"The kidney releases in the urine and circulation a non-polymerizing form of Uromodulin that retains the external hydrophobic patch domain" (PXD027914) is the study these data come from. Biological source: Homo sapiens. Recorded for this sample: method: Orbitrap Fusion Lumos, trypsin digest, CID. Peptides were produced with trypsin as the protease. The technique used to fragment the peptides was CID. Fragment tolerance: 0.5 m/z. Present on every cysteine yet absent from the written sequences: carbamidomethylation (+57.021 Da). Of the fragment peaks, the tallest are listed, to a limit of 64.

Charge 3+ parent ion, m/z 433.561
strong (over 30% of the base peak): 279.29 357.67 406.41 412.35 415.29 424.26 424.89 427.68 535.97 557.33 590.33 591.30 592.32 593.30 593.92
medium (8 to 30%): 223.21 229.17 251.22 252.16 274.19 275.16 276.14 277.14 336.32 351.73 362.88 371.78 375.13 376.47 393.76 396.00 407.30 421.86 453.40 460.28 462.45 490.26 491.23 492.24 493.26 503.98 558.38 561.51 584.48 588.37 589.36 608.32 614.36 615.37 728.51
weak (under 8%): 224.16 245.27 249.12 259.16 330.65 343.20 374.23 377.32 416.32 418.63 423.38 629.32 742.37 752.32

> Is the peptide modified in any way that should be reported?
Modified: yes (oxidation on M3).

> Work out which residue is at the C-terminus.
That is arginine (R).

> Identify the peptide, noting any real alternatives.
LDM[Oxidation]HTKPWVR (firm, 99%)

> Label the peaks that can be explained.
* 274.19 = y2 +VR
* 460.28 = y3 +W
* 557.33 = y4 +P
* 279.29 = y4²⁺
* 343.20 = y5²⁺ +K
* 393.76 = y6²⁺ +T
* 462.45 = y7²⁺ +H
* 535.97 = y8²⁺ +M[Oxidation]
* 357.67 = y8³⁺
* 593.30 = y9²⁺ +D
* 229.17 = b2 +LD
* 614.36 = b5 +M[Oxidation]HT
* 742.37 = b6 +K
* 371.78 = b6²⁺
* 427.68 = p-H2O³⁺
* 558.38 = y4 M+1